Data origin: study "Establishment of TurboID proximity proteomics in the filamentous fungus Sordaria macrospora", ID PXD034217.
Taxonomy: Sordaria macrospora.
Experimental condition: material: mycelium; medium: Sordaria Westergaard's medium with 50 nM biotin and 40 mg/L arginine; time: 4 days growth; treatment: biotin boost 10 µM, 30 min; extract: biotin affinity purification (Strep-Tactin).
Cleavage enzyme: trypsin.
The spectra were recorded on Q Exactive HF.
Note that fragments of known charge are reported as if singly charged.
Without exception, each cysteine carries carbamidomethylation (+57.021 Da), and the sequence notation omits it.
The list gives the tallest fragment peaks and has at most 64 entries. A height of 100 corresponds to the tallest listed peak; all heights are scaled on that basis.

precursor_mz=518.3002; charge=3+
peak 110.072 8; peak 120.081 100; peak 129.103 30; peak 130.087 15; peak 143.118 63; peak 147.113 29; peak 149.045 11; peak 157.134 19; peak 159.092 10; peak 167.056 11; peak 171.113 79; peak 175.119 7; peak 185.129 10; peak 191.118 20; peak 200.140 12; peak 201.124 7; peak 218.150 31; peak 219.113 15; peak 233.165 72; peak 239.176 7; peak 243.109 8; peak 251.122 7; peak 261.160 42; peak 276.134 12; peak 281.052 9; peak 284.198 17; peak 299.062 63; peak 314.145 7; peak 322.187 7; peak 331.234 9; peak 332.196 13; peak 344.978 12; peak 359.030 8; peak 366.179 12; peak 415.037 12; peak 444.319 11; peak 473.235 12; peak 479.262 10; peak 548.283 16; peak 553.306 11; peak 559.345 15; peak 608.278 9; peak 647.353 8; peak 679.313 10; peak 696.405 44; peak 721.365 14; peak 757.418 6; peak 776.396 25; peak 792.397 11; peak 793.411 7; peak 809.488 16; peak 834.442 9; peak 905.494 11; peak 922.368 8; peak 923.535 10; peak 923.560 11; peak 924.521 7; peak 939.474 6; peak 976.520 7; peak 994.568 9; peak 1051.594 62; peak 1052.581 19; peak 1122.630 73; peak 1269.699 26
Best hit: VALFAGANIHDIIAK
ID confidence: very high, 99%
Precursor mass error: +0.9 ppm | Share of listed intensity explained: 72% | Cleavages seen: 13 of 14 | Source protein: Protein phosphatase 2C homolog 2 (SMACR_06516, A0A8S8ZGC1) | Organism: Sordaria macrospora | Precursor neutral mass: 1551.879 Da
Peak assignments:
| m/z | ion |
|---|---|
| 147.113 | y1 |
| 218.150 | y2 |
| 331.234 | y3 |
| 444.319 | y4 |
| 559.345 | y5 |
| 696.405 | y6 |
| 809.488 | y7 |
| 923.535 | y8 |
| 994.568 | y9 |
| 1051.594 | y10 |
| 1122.630 | y11 |
| 1269.699 | y12 |
| 171.113 | b2 |
| 284.198 | b3 |
| 129.103 | y1-H2O |
| 130.087 | y1-NH3 |
| 200.140 | y2-H2O |
| 201.124 | y2-NH3 |
| 553.306 | y11-NH3++ |
| 143.118 | a2 |
| 157.134 | internal AL-CO |
| 185.129 | internal AL |
| 191.118 | internal FA-CO |
| 219.113 | internal FA |
| 233.165 | internal LF-CO |
| 243.109 | internal GAN |
| 261.160 | internal LF |
| 276.134 | internal FAG |
| 314.145 | internal AGAN |
| 332.196 | internal ALF |
| 366.179 | internal IHD |
| 479.262 | internal IHDI |
| 110.072 | immonium H |
| 120.081 | immonium F |